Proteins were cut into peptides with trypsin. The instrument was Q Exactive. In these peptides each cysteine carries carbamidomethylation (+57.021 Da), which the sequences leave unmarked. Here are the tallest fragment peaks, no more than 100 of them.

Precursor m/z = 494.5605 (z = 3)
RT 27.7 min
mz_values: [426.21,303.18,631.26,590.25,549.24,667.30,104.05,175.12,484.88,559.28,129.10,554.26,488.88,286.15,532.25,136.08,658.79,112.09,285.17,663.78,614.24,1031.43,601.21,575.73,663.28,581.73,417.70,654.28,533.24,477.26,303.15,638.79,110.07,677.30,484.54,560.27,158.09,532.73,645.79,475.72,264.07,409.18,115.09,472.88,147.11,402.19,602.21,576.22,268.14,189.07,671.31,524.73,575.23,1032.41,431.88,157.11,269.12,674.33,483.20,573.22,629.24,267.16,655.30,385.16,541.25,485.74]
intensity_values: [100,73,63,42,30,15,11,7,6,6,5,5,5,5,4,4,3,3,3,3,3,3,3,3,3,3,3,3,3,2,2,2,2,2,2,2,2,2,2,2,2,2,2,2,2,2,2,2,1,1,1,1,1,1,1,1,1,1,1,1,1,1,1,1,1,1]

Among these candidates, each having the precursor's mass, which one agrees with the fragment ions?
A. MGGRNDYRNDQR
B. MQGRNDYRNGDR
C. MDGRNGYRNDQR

Result: A, MGGRNDYRNDQR. Matched b and y fragment ions: 11 for A, 2 for B and 9 for C.

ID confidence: 99%
Peaks accounted for: y6++ at 426.21 | y2 at 303.18 | b6 at 631.26 | b10++ at 590.25 | int(RNDY) at 549.24 | y11-NH3++ at 667.30 | imm. M at 104.05 | y1 at 175.12 | precursor-NH3+++ at 488.88 | y2-NH3 at 286.15 | y4 at 532.25 | imm. Y at 136.08 | imm. R-NH3 at 112.09 | y2-H2O at 285.17 | b6-NH3 at 614.24 | b10-NH3++ at 581.73 | y6-NH3++ at 417.70 | b11++ at 654.28 | y10-NH3++ at 638.79 | y1-NH3 at 158.09 | b9++ at 532.73 | b8++ at 475.72 | b4 at 402.19 | b2 at 189.07 | y5-NH3 at 671.31 | y1-H2O at 157.11 | b4-NH3 at 385.16